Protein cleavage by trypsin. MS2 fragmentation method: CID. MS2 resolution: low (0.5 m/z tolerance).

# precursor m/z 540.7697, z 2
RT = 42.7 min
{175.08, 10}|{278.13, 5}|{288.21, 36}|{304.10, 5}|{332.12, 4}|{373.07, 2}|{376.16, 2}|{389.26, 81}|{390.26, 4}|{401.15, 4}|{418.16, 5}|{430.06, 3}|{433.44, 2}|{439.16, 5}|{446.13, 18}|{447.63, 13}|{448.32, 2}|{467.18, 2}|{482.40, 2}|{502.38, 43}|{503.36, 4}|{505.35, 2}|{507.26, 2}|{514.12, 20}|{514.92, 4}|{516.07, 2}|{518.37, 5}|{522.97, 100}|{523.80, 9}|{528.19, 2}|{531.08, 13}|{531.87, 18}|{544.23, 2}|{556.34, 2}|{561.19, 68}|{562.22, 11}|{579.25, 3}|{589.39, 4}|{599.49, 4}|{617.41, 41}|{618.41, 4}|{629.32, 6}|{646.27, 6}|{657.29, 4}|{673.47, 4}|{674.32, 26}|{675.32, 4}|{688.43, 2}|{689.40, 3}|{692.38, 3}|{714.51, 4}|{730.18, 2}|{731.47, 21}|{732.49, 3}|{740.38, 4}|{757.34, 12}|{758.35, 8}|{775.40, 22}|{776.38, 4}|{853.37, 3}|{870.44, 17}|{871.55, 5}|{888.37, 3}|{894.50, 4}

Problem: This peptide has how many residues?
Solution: 9 residues.

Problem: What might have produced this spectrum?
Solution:
* EGYNDLTLR (99%)

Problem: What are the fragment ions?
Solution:
y1 175.08
y2 288.21
b3-H2O 332.12
y3 389.26
y3 isotope 390.26
b4-H2O 446.13
y7++ 447.63
y4 502.38
y4 isotope 503.36
precursor-H2O++ 531.87
b5-H2O 561.19
b5 579.25
y5 617.41
y5 isotope 618.41
b6-H2O 674.32
b6 692.38
y6 731.47
y6 isotope 732.49
b7-H2O 775.40
b8-H2O 888.37
y7 894.50

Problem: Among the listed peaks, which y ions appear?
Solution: y1, y2, y3, y4, y5, y6 and y7.

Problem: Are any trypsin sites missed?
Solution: It has none.

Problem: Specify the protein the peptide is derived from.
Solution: M18 family aminopeptidase (SAMN02745229_02352, A0A1M5ZKM1, Butyrivibrio fibrisolvens), residues 349 to 357.

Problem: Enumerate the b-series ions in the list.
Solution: b5 and b6.